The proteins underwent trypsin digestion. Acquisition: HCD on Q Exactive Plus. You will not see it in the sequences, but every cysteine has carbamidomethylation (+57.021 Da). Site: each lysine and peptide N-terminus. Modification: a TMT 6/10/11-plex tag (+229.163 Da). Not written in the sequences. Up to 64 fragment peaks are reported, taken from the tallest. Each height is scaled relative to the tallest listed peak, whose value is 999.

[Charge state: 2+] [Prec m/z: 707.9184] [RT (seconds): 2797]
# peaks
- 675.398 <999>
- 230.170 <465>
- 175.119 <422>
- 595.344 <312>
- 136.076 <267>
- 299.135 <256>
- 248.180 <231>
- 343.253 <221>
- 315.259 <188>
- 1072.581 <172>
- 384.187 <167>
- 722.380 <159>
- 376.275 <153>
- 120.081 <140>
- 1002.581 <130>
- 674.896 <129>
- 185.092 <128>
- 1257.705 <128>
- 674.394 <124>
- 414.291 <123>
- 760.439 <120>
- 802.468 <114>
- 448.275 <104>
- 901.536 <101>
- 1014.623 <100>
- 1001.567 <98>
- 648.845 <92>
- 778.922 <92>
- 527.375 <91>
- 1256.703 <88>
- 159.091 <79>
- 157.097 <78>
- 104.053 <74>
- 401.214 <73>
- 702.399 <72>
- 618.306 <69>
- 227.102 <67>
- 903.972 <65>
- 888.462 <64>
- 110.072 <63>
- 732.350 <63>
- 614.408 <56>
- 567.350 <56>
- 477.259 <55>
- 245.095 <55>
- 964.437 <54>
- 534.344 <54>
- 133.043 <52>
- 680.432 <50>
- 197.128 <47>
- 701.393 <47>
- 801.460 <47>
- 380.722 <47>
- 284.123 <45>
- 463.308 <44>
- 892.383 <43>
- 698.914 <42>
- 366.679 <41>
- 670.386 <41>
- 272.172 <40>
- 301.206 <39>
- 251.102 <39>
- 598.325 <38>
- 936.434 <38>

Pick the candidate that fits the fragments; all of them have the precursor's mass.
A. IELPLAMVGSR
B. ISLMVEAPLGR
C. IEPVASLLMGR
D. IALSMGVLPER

The answer is IALSMGVLPER, option D. Count the b and y ions that match: 3 for A, 3 for B, 3 for C and 12 for D.

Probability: 0.99
Identified fragments:
intact tag	230.17
y1	175.12
b1	343.25
a1	315.26
y10	1072.58
y3-NH3	384.19
b2	414.29
b6	802.47
b7	901.54
b8	1014.62
b3	527.38
immonium M	104.05
y3	401.21
y8	888.46
b4	614.41
precursor-H2O^2	698.91
y6	670.39